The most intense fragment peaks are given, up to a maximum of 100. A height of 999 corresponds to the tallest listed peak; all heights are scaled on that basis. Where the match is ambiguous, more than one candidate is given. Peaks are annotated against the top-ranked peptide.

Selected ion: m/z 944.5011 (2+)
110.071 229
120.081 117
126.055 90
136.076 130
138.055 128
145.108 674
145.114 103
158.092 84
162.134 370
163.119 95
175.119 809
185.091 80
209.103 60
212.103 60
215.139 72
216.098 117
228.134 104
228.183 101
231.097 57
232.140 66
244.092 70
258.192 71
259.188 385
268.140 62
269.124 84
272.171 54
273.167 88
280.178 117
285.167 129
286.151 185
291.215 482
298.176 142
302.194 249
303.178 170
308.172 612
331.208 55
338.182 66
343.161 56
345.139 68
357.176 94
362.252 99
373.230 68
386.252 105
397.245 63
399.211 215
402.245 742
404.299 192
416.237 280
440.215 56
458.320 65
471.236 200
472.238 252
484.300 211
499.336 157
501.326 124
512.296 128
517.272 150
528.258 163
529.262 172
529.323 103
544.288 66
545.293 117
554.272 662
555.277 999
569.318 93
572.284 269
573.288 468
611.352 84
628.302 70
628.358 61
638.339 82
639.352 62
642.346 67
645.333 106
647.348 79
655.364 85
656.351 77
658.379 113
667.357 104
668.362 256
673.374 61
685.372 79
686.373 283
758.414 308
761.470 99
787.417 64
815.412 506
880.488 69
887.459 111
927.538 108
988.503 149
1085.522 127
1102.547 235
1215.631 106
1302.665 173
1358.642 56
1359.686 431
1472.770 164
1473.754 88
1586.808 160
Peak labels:
ion	m/z
y1 +R	175.119
y2 +Q	303.178
y3 +V	402.245
y4 +D	517.272
y5 +Q	645.333
y6 +L	758.414
y7 +E	887.459
y8 +T	988.503
y9 +N	1102.547
y10 +I	1215.631
y11 +S	1302.665
y12 +G	1359.686
y13 +L	1472.770
y14 +N	1586.808
b1 +[+144.1021]-R[+0.9840]	302.194
b2 +N	416.237
b3 +L	529.323
b5 +GS	673.374
b11 2+	686.373
y1-NH3	158.092
y2-H2O	285.167
y2-NH3	286.151
y5-NH3	628.302
y9-NH3	1085.522
b2-NH3	399.211
b3-NH3	512.296
b4-NH3	569.318
b5-H2O	655.364
b5-NH3	656.351
a3	501.326
int. QDV	343.161
int. NTE	345.139
int. LQD	357.176
int. TELQ	472.238
cleaved tag	145.108
Rank 1: [+144.1021]-R[+0.9840]NLGSINTELQDVQR (90%)
Chemical formula: C75[13C]3H134N25[15N]O28; Calculated mass: 1886.9932 Da; Precursor mass error: -2.9 ppm; Intensity explained: 41%; Cleavages seen: 14 of 14

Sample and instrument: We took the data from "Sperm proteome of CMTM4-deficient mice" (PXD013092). Biological source: Mus musculus. The proteins were cleaved with trypsin. Instrument | Q Exactive.